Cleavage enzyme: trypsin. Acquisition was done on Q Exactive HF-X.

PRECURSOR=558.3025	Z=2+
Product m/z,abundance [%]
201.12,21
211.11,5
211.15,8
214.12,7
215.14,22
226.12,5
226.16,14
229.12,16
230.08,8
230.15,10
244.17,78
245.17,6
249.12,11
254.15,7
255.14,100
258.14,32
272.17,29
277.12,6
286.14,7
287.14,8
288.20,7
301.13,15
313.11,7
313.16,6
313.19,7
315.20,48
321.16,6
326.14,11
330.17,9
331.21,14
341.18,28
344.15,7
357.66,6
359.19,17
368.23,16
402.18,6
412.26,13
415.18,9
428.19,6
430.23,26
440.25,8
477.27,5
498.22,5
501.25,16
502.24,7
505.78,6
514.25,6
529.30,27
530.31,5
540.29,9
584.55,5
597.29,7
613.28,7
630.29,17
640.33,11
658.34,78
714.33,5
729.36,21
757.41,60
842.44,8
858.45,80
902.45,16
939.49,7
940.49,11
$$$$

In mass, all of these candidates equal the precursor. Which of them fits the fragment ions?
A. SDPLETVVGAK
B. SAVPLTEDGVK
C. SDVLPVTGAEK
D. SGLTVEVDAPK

Candidate D. b and y ion matches: 0 for A, 2 for B, 0 for C and 9 for D.

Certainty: 99%
Ions assigned:
internal LT: 215.14
internal VE: 229.12
a(3): 230.15
y(2): 244.17
b(3): 258.14
internal VDA: 286.14
y(3): 315.20
y(6)-NH3²⁺: 321.16
b(4)-H2O: 341.18
b(4): 359.19
internal EVDA: 415.18
y(4): 430.23
b(5)-H2O: 440.25
y(9)-H2O²⁺: 477.27
y(10)-H2O²⁺: 505.78
y(5): 529.30
y(6)-H2O: 640.33
y(6): 658.34
y(7): 757.41
y(8): 858.45